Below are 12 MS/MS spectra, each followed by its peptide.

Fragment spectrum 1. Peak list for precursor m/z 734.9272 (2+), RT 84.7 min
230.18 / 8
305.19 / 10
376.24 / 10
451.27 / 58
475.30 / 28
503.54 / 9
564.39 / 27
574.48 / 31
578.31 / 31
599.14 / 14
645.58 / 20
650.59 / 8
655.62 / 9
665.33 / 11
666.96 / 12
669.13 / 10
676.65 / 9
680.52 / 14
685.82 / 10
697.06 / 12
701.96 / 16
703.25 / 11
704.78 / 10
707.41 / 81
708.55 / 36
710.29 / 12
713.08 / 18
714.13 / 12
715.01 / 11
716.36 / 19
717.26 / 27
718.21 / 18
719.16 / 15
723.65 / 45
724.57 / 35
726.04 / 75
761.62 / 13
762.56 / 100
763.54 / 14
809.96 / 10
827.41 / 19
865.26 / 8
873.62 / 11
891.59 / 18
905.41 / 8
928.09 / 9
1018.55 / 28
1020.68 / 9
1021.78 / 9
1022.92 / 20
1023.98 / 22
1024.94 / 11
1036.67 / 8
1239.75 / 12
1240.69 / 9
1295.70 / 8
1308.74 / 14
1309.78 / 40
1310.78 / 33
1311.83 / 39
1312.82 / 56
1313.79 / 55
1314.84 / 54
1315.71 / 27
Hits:
  [TMTpro]-GSEEPTLK[TMTpro] - 99%
Intensity explained: 34%
Organism: Homo sapiens
Residues the ladder does not order: G1-S2
Fragment assignments: y1 at 451.27 | y2 at 564.39 | b3 at 578.31 | y3 at 665.33 | b4 at 707.41 | b4 isotope at 708.55 | parent-H2O^2 at 726.04 | y4 at 762.56 | y4 isotope at 763.54 | y5 at 891.59 | b6 at 905.41 | b7 at 1018.55 | y6 at 1020.68

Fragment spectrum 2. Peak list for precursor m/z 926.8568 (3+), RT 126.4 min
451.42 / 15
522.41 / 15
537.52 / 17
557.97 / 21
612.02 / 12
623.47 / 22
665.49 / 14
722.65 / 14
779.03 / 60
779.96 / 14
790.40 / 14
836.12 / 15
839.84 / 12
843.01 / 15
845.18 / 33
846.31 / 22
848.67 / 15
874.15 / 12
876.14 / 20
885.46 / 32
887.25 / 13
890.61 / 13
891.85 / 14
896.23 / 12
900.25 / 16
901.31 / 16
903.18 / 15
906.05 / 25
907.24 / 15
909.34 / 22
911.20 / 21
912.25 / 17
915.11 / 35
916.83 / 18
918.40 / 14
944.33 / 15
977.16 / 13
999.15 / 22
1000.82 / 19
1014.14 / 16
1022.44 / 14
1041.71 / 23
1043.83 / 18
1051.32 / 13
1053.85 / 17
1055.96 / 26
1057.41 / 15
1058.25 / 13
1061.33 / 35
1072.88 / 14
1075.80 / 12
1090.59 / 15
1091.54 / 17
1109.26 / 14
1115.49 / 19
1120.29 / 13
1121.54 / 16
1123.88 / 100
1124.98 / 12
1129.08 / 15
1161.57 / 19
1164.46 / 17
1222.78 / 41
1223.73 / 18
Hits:
  [TMTpro]-FSHLTSLPQQLPSQQLMSK[TMTpro] - 95%
Intensity explained: 21%
Organism: Homo sapiens
Residues the ladder does not order: F1-T5, S6-L7, P8-Q10, P12-Q15, L16-S18
Fragment assignments: y1 at 451.42 | y8^2 at 612.02 | b10^2 at 722.65 | b11^2 at 779.03 | y12^2 at 845.18 | b5 at 890.61 | b15^2 at 999.15 | b7 at 1090.59 | y18^2 or b18^2 at 1164.46 | y8 at 1222.78 | y8 isotope at 1223.73

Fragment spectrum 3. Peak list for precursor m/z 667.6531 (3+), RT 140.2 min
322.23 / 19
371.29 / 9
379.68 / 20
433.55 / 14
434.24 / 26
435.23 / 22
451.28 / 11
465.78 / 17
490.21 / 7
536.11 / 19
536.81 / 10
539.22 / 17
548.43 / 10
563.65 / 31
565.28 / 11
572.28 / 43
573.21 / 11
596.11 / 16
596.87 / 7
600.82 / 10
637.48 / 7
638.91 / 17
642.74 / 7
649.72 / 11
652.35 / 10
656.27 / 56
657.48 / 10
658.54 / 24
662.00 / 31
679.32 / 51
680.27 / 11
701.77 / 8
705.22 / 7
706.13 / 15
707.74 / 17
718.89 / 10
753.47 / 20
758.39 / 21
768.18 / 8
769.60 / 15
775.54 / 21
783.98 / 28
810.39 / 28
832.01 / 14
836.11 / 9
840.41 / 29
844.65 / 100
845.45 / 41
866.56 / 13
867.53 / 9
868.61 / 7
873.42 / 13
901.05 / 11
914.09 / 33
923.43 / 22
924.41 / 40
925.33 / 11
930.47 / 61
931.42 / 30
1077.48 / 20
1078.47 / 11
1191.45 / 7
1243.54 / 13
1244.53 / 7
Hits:
  [TMTpro]-EMNMNFGDWHLFR - 99%
Intensity explained: 48%
Organism: Homo sapiens
Residues the ladder does not order: none
Fragment assignments: y2 at 322.23 | y5^2 at 379.68 | b1 at 434.24 | y3 at 435.23 | y7^2 at 465.78 | y8^2 at 539.22 | b2 at 565.28 | y4 at 572.28 | y4 isotope at 573.21 | b3 at 679.32 | b3 isotope at 680.27 | y11^2 at 718.89 | y5 at 758.39 | b10^2 at 783.98 | b4 at 810.39 | b11^2 at 840.41 | y6 at 873.42 | b12^2 at 914.09 | b5 at 924.41 | b5 isotope at 925.33 | y7 at 930.47 | y7 isotope at 931.42 | y8 at 1077.48 | y8 isotope at 1078.47 | y9 at 1191.45 | b8 at 1243.54 | b8 isotope at 1244.53

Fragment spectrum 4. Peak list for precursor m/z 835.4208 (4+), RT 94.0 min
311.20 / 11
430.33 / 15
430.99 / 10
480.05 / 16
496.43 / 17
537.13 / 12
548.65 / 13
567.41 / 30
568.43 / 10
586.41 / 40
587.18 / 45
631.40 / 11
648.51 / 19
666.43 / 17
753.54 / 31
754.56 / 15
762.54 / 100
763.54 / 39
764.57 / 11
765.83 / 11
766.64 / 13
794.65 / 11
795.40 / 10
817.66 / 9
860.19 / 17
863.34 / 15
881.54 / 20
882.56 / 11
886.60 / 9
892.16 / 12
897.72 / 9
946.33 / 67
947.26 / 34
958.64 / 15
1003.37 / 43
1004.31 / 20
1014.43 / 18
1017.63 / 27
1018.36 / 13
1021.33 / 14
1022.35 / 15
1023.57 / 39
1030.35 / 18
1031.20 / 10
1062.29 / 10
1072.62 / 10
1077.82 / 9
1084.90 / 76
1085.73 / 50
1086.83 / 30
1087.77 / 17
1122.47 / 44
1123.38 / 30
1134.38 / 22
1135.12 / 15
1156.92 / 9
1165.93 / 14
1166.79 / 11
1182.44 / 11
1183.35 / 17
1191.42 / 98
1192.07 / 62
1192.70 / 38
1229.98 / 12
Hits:
  [TMTpro]-TLENPVNVYNPSHSDSLASQQSVASHPR - 99%
Intensity explained: 54%
Organism: Homo sapiens
Residues the ladder does not order: T1-E3, P5-V6, S12-S16, L17-A18, S25-H26, P27-R28
Fragment assignments: y4 at 496.43 | y5 at 567.41 | y5 isotope at 568.43 | b3 at 648.51 | y6 at 666.43 | y7 at 753.54 | y7 isotope at 754.56 | b4 at 762.54 | b4 isotope at 763.54 | y24^3 at 860.19 | y8 at 881.54 | y8 isotope at 882.56 | y17^2 at 897.72 | y18^2 at 946.33 | b6 at 958.64 | y19^2 at 1003.37 | b16-H2O^2 at 1021.33 | b26^3 at 1023.57 | b16^2 at 1030.35 | b7 at 1072.62 | b17-H2O^2 at 1077.82 | y20^2 at 1084.90 | b18^2 at 1122.47 | y21^2 at 1134.38 | b19^2 at 1165.93 | y22^2 at 1191.42 | b20^2 at 1229.98

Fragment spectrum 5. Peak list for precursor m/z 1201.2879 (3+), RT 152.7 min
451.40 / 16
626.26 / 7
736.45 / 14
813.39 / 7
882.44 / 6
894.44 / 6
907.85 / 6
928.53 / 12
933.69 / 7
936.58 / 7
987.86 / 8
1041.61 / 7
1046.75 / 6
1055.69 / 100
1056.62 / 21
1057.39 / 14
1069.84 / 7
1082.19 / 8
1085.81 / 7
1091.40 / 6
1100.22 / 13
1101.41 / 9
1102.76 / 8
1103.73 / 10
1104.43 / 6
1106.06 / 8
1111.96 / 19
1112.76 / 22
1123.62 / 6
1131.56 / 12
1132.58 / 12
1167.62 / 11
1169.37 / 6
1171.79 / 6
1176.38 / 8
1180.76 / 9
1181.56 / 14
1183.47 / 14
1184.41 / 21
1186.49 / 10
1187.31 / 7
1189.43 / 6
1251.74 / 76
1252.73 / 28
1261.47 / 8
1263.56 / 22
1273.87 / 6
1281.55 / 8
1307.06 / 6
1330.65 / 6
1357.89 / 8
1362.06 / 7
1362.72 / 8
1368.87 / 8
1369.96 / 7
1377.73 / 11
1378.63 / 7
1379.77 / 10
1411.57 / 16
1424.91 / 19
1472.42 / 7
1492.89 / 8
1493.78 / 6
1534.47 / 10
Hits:
  [TMTpro]-LLEETQLDMNEFDNLLQPIIDTC[Carbamidomethyl]TK[TMTpro] - 90%
Intensity explained: 43%
Organism: Homo sapiens
Residues the ladder does not order: L1-L7, D8-M9, N10-L15, P18-I19, T22-T24
Fragment assignments: y1 at 451.40 | y4 at 813.39 | y5 at 928.53 | y6 at 1041.61 | b15^2 at 1055.69 | b16^2 at 1111.96 | b7 at 1131.56 | b17^2 at 1176.38 | y8 at 1251.74 | y8 isotope at 1252.73 | b19^2 at 1281.55 | y9-NH3 at 1362.72 | b9 at 1377.73 | b9 isotope at 1378.63 | y9 at 1379.77 | y10 at 1492.89 | y10 isotope at 1493.78

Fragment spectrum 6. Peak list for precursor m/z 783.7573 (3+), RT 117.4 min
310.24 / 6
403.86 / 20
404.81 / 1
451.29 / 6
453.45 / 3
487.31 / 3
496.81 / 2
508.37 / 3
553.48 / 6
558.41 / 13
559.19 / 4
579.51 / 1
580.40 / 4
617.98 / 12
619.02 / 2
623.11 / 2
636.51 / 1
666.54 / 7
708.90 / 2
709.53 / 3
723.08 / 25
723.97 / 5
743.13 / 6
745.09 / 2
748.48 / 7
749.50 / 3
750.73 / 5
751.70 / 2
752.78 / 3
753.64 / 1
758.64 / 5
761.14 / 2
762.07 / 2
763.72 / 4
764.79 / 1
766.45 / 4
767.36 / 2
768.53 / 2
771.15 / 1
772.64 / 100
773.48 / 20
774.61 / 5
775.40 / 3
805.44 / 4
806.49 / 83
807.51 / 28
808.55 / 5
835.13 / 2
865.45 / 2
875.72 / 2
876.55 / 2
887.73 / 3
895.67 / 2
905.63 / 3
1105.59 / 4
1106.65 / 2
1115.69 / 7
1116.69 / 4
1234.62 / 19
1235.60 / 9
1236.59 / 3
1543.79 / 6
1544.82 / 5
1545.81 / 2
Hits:
  [TMTpro]-QEDAPM[Oxidation]IEPLVPEEK[TMTpro] - 99%
Intensity explained: 75%
Organism: Homo sapiens
Residues the ladder does not order: Q1-A4, P5-I7
Fragment assignments: y4^2 at 403.86 | y1 at 451.29 | y5^2 at 453.45 | b7^2 at 553.48 | y7^2 at 558.41 | y2 at 580.40 | b8^2 at 617.98 | b9^2 at 666.54 | y3 at 709.53 | b10^2 at 723.08 | b4 at 748.48 | b4 isotope at 749.50 | b11^2 at 772.64 | y4 at 806.49 | y4 isotope at 807.51 | b13-H2O^2 at 876.55 | y5 at 905.63 | b7 at 1105.59 | b7 isotope at 1106.65 | y7 at 1115.69 | y7 isotope at 1116.69 | b8 at 1234.62 | b8 isotope at 1235.60 | b11 at 1543.79 | b11 isotope at 1544.82

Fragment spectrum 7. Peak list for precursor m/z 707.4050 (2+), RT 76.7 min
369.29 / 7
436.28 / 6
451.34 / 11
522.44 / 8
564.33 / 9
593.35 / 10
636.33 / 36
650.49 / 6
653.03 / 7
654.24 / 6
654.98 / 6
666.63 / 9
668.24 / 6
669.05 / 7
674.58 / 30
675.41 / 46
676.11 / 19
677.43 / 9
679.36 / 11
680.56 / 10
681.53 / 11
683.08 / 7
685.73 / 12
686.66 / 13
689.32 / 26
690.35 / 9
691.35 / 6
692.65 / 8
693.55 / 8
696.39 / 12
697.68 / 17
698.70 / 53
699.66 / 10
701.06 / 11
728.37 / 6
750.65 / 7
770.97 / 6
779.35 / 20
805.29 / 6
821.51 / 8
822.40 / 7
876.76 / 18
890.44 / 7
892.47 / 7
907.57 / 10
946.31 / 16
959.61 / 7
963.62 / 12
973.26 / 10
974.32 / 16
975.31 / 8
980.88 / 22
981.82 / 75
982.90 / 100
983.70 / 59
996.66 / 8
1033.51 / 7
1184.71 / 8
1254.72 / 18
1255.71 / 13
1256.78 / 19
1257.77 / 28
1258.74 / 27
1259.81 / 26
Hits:
  [TMTpro]-MANEAAAK[TMTpro] - 85%
  [TMTpro]-ENC[Carbamidomethyl]LAAK[TMTpro] - 5%
Intensity explained: 13%
Organism: Homo sapiens
Residues the ladder does not order: N3-A5
Fragment assignments, assuming the first: b1 at 436.28 | y1 at 451.34 | y2 at 522.44 | y3 or a3 at 593.35 | parent-H2O^2 at 698.70 | b5 at 821.51 | y6-NH3 at 890.44 | b6 at 892.47 | y6 at 907.57 | b7 at 963.62

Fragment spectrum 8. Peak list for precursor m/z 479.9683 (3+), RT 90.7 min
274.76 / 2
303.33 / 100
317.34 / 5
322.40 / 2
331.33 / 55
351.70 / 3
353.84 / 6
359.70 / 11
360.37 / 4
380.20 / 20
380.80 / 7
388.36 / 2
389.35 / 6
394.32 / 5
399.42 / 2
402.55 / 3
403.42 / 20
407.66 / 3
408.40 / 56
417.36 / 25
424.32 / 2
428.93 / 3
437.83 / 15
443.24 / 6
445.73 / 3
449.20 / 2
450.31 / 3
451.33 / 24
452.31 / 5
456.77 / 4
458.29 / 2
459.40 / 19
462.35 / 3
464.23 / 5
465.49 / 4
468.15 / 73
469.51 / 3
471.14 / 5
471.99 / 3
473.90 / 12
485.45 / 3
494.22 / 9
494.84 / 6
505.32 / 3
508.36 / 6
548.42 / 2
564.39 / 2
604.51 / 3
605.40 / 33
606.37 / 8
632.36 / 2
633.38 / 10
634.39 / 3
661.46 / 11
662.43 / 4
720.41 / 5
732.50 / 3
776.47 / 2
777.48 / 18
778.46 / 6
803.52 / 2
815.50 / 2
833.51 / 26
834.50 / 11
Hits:
  [TMTpro]-SIQSGPLK[TMTpro] - 99%
Intensity explained: 36%
Organism: Homo sapiens
Residues the ladder does not order: S1-I2
Fragment assignments: y3^2 at 331.33 | y4^2 at 359.70 | b5-H2O^2 at 380.20 | y5^2 at 403.42 | b6^2 at 437.83 | y1 at 451.33 | y1 isotope at 452.31 | b7^2 at 494.22 | b2 at 505.32 | y2 at 564.39 | a3 at 605.40 | b3 at 633.38 | b3 isotope at 634.39 | y3 at 661.46 | y3 isotope at 662.43 | b4 at 720.41 | b5 at 777.48 | b5 isotope at 778.46

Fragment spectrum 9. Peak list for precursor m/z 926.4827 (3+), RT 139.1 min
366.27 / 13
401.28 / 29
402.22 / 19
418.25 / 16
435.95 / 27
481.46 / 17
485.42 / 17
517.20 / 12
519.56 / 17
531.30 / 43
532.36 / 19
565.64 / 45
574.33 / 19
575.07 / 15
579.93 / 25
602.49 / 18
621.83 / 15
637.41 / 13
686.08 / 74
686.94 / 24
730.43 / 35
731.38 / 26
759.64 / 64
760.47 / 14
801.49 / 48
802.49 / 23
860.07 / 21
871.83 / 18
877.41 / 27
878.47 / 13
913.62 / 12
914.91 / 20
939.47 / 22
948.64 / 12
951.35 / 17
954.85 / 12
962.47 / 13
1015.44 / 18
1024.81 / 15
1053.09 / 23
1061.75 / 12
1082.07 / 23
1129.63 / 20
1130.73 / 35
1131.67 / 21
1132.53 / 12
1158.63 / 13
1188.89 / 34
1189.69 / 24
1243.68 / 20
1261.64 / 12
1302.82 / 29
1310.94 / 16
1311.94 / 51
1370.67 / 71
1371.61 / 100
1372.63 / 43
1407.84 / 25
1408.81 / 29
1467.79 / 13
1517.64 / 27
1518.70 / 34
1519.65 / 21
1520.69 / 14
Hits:
  [TMTpro]-LIAQAC[Carbamidomethyl]VSIFPDSGHFNVDNIR - 99%
Intensity explained: 44%
Organism: Homo sapiens
Residues the ladder does not order: Q4-A5, C6-I9, S13-H15, F16-V18, N20-R22
Fragment assignments: y3 at 402.22 | b1 at 418.25 | y4 at 517.20 | b2 at 531.30 | b2 isotope at 532.36 | a3 or b8^2 at 574.33 | y10^2 at 579.93 | b3 at 602.49 | y11^2 at 637.41 | y12^2 at 686.08 | b4 or y6 at 730.43 | y13^2 at 759.64 | b5 at 801.49 | b5 isotope at 802.49 | y7 at 877.41 | y7 isotope at 878.47 | y18-H2O^2 or b16-H2O^2 at 1015.44 | b16^2 or y18^2 at 1024.81 | b8-H2O at 1129.63 | y10 at 1158.63 | b19^2 at 1188.89 | b9-NH3 at 1243.68 | y12 at 1370.67 | b10 at 1407.84 | y13 at 1517.64

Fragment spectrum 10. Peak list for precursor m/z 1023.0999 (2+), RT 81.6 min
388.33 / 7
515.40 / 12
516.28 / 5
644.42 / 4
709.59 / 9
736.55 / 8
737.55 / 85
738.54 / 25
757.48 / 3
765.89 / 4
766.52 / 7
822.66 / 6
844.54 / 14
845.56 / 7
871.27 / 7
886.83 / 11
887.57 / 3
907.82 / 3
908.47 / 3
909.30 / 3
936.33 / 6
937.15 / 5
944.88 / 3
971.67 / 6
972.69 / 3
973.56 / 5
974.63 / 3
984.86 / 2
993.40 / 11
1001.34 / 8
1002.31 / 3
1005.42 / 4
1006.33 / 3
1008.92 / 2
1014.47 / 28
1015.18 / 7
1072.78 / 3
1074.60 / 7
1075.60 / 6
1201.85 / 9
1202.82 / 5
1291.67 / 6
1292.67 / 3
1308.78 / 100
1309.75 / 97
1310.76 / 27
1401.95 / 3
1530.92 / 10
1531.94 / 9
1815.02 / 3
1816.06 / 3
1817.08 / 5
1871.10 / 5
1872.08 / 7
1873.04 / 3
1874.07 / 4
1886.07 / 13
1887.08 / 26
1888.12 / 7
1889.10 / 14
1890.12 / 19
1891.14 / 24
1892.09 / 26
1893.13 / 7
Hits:
  [TMTpro]-K[TMTpro]PHTESLELQVR - 99%
Intensity explained: 62%
Organism: Homo sapiens
Residues the ladder does not order: P2-H3, L9-Q10
Fragment assignments: y4 at 515.40 | y4 isotope at 516.28 | y5 at 644.42 | a1 at 709.59 | b1 at 737.55 | b1 isotope at 738.54 | y6 at 757.48 | y7 at 844.54 | y7 isotope at 845.56 | b10^2 at 886.83 | b3 at 971.67 | b3 isotope at 972.69 | y8 at 973.56 | y8 isotope at 974.63 | parent-H2O^2 at 1014.47 | b4 at 1072.78 | y9 at 1074.60 | b5 at 1201.85 | b5 isotope at 1202.82 | y11-NH3 at 1291.67 | y11-NH3 isotope at 1292.67 | y11 at 1308.78 | y11 isotope at 1309.75 | b7 at 1401.95 | b8 at 1530.92 | b8 isotope at 1531.94 | b11 at 1871.10

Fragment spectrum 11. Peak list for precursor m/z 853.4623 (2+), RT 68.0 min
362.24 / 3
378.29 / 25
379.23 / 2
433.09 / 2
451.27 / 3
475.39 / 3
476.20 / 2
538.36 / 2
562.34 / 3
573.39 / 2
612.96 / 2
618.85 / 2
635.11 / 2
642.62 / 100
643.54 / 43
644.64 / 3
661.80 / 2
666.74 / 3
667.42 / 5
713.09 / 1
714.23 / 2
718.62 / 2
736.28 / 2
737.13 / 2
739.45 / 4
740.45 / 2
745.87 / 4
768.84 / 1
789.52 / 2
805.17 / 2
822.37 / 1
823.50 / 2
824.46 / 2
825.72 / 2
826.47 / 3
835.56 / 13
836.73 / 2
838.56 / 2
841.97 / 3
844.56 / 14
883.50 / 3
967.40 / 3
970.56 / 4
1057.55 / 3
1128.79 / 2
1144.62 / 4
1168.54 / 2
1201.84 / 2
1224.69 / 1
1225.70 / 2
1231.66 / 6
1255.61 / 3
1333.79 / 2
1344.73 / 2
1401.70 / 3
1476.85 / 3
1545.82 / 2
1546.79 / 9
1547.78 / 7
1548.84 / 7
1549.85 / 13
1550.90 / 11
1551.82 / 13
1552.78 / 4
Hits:
  [TMTpro]-GLSSSSGSGGSSK[TMTpro] - 90%
Intensity explained: 18%
Organism: Homo sapiens
Residues the ladder does not order: G9-S11
Fragment assignments: b1 at 362.24 | y1 at 451.27 | b2 at 475.39 | y2 at 538.36 | b3 at 562.34 | y5 at 739.45 | y5 isotope at 740.45 | b6 at 823.50 | y6 at 826.47 | parent-H2O^2 at 844.56 | y7 at 883.50 | b8 at 967.40 | y8 at 970.56 | y9 at 1057.55 | y10 at 1144.62 | b11 at 1168.54 | y11 at 1231.66 | b12 at 1255.61 | y12 at 1344.73

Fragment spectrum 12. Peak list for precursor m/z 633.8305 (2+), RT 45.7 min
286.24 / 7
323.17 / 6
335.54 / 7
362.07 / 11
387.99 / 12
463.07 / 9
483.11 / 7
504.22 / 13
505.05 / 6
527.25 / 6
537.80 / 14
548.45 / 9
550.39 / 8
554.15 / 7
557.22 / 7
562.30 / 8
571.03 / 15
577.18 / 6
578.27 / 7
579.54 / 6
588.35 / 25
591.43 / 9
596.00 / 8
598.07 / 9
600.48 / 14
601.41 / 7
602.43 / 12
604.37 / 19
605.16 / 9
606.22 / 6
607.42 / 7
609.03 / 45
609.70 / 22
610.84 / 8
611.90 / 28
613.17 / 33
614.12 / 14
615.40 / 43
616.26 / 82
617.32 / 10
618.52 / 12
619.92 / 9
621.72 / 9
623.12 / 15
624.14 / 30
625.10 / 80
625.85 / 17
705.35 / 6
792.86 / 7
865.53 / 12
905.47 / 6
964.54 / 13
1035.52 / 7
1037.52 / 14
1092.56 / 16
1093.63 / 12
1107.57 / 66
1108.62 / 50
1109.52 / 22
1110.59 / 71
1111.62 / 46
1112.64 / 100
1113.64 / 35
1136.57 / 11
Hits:
  [TMTpro]-GTQNC[Carbamidomethyl]VQR - 90%
Intensity explained: 15%
Organism: Homo sapiens
Residues the ladder does not order: none
Fragment assignments: y2-NH3 at 286.24 | b1 at 362.07 | b2 at 463.07 | y4 at 562.30 | b3 at 591.43 | parent-H2O^2 at 625.10 | b4 at 705.35 | b5 at 865.53 | y7 at 905.47 | b6 at 964.54 | b7 at 1092.56 | b7 isotope at 1093.63

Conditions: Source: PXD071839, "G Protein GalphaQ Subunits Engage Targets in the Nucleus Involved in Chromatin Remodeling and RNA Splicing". The sample is from Homo sapiens. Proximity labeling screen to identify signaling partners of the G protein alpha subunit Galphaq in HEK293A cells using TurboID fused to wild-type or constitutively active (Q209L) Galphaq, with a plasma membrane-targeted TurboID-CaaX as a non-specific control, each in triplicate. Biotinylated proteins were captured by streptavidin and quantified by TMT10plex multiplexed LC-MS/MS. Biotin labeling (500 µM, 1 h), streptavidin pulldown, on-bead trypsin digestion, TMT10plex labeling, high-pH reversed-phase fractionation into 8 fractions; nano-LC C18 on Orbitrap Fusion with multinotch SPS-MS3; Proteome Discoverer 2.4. The sample was digested using trypsin. Instrument = Orbitrap Fusion; fragmentation = CID. Fragment tolerance: 0.5 m/z.